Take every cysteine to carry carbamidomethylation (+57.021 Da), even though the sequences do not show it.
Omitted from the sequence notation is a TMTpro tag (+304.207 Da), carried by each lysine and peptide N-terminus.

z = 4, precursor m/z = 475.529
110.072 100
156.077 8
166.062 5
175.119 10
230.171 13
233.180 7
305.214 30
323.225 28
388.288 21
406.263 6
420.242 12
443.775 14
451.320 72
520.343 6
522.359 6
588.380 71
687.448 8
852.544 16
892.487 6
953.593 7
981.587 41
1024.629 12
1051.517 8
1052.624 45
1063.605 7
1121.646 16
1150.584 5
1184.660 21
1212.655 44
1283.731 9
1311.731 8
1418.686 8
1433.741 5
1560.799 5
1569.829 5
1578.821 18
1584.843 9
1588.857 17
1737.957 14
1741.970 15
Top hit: DKEACVHK
Posterior probability: 99%
Other candidates: none in contention
Modified residues: only the fixed ones
Molecular formula: C64[13C]21H142N16[15N]6O23S
Matched intensity: 66%
Bond coverage: 7 of 7
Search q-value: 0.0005
Protein: Serotransferrin (TF, P02787)
Position in protein: 611-618
Organism: Homo sapiens
Neutral mass: 1898.087 Da
Fragment matches: 451.320 is y_1, 588.380 is y_2, 687.448 is y_3, 420.242 is b_1, 852.544 is b_2, 981.587 is b_3, 1052.624 is b_4, 1212.655 is b_5, 1311.731 is b_6, 953.593 is a_3, 1024.629 is a_4, 1184.660 is a_5, 1283.731 is a_6, 110.072 is imm H, 305.214 is whole tag

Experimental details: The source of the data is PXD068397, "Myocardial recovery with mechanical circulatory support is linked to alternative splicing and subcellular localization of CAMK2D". The sample under study is from Homo sapiens. The digest was prepared with trypsin. The measurements were made on Q Exactive HF-X. Note that fragments of known charge are reported as if singly charged.